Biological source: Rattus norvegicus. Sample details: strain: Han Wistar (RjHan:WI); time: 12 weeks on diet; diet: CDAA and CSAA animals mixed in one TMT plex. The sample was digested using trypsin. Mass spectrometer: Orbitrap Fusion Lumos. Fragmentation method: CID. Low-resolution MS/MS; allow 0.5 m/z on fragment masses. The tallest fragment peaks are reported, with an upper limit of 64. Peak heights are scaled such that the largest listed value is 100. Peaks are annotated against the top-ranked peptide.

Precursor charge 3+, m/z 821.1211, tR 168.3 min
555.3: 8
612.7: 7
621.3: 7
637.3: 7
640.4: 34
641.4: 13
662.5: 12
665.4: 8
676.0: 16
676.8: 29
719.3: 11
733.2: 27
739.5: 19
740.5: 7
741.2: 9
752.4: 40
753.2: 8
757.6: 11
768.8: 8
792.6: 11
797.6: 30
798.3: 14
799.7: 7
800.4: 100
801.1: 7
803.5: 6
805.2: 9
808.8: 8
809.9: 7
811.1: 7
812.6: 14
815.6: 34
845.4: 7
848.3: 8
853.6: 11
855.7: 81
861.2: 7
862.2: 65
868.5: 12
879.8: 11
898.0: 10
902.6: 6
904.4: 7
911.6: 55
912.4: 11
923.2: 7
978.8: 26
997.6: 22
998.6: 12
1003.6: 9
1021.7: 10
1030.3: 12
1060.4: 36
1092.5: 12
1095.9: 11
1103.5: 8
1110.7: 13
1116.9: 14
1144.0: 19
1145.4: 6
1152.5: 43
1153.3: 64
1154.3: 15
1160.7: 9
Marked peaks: 640.4 -> y6, 739.5 -> y7, 868.5 -> y8, 997.6 -> y9, 1110.7 -> y10, 855.7 -> y13 2+, 978.8 -> y15 2+, 1060.4 -> y16 2+, 637.3 -> b3, 752.4 -> b4, 733.2 -> b8 2+, 797.6 -> b9 2+, 862.2 -> b10 2+, 911.6 -> b11 2+, 1003.6 -> b13 2+, 1095.9 -> b15 2+, 902.6 -> b11-H2O 2+, 1030.3 -> b14-H2O 2+, 641.4 -> y6 isotope, 740.5 -> y7 isotope, 753.2 -> b4 isotope, 998.6 -> y9 isotope
Plausible peptides:
1. (+229.16)-LYMDK(+229.16)NQLEEVPSALPR	almost certain
Calculated monoisotopic mass: 2460.3452 Da
Precursor mass error: -1.5 ppm
Bonds covered: 11 of 16
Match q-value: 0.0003
From protein: Prolargin (Prelp, Q9EQP5)
Location: 150-166
Taxon: Rattus norvegicus
Neutral mass: 2460.341 Da
Termini: one end was not made by the enzyme
Order not shown by the fragments: K5-Q7, P12-S13, A14-L15, P16-R17